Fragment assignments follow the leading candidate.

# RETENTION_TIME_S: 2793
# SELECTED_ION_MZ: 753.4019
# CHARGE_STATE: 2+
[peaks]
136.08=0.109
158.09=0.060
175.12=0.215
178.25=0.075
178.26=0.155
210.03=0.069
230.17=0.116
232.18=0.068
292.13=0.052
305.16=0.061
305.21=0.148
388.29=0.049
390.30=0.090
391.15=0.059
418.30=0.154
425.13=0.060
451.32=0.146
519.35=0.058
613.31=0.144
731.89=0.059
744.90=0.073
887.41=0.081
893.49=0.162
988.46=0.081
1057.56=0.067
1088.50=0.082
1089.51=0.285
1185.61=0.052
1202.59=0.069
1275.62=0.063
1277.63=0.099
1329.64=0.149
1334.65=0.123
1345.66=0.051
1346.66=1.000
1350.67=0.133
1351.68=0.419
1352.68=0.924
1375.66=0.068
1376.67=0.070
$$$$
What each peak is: 175.12 y(1) +R; 613.31 y(4) +YQF; 1088.50 y(9); 418.30 b(1) +(tmtpro)-L; 519.35 b(2) +T; 893.49 b(6); 158.09 y(1)-NH3; 305.16 y(2)-NH3; 390.30 a(1); 136.08 imm Y; 305.21 whole tag
Assignment: (tmtpro)-LTTGSEYQFR (0.90)
Modified residues: a TMTpro tag on the N-terminus
Molecular formula: C61[13C]7H105N15[15N]2O21
Backbone bonds with an ion: 4 of 9
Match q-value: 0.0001
Organism: Mus musculus
Residues whose order the peaks leave open: T3-E6, Y7-F9

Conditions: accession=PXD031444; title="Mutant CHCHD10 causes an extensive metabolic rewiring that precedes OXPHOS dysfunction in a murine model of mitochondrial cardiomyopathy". The sample under study is from Mus musculus. Recorded for this sample: material: heart. Protease: trypsin. Acquisition details: instrument Orbitrap Fusion Lumos, fragmentation HCD.